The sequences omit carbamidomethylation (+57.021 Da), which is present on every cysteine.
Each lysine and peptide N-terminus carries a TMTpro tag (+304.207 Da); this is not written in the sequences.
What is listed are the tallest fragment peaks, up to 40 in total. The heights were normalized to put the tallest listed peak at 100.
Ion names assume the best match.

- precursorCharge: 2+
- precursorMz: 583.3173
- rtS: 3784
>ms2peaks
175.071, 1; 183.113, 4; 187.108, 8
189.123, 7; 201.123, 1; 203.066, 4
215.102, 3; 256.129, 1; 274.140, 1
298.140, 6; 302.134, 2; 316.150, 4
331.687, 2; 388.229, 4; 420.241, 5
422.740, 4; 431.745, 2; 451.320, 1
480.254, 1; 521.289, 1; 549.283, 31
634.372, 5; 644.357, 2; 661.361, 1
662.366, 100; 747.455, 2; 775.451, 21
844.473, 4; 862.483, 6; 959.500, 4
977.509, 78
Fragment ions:
- 175.071: int. SD-28
- 183.113: int. LS-18
- 187.108: int. DV-28
- 189.123: y2
- 201.123: int. LS
- 203.066: int. SD
- 215.102: int. DV
- 298.140: int. LSD-18
- 302.134: int. SDV
- 316.150: int. LSD
- 420.241: b1
- 521.289: a2
- 549.283: b2
- 634.372: a3
- 644.357: b3-18
- 662.366: b3
- 747.455: a4
- 775.451: b4
- 844.473: b5-18
- 862.483: b5
- 959.500: b6-18
- 977.509: b6
Candidate: DEILSDVA (prob. 99%)
Theoretical neutral mass: 1164.6199 Da; Mass error: +0.1 ppm; Share of listed intensity explained: 94%; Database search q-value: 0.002; Taxon: Mus musculus; Precursor neutral mass: 1164.620 Da; Order not shown by the fragments: V7-A8

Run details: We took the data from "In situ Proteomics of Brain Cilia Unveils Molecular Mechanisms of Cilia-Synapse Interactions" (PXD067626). In terms of species, the sample is from Mus musculus. The sample: extract: streptavidin-enriched biotinylated proteins; fraction: fraction 1. Enzyme used for proteolysis: trypsin. Peptides were fragmented with HCD.